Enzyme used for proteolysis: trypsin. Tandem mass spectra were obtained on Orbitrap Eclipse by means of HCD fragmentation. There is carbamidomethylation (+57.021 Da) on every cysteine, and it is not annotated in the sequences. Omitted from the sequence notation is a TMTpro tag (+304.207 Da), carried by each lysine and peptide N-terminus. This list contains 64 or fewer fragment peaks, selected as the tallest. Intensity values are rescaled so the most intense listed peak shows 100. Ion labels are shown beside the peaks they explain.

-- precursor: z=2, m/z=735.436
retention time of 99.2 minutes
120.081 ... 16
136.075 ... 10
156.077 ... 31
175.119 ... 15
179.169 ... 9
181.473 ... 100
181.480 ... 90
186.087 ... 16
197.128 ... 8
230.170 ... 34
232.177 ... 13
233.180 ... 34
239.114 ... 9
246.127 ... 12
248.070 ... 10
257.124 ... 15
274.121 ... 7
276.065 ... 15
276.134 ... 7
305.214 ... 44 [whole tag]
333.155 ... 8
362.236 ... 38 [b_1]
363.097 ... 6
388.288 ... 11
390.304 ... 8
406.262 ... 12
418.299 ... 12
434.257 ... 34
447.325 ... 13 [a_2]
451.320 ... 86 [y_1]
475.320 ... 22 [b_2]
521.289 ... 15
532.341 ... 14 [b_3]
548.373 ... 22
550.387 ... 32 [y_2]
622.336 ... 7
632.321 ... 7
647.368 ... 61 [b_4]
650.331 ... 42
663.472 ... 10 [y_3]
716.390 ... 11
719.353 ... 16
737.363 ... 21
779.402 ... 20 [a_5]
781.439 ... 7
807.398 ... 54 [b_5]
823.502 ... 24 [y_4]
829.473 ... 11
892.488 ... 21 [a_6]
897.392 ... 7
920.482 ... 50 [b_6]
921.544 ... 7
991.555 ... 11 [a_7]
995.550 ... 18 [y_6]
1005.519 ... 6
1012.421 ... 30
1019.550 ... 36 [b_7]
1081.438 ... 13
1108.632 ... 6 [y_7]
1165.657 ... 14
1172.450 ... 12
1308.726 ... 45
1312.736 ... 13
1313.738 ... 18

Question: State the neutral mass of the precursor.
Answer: It comes to 1468.857 Da, via (m/z − 1.00728) × 2.

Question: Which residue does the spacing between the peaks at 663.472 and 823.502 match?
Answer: Delta = 160.030; match: cysteine (C) with carbamidomethylation (residue mass 160.031).

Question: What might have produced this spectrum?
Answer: GLGDCLVK (confidence 0.99)

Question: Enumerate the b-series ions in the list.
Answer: b1, b2, b3, b4, b5, b6 and b7.

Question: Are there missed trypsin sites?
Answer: No, none.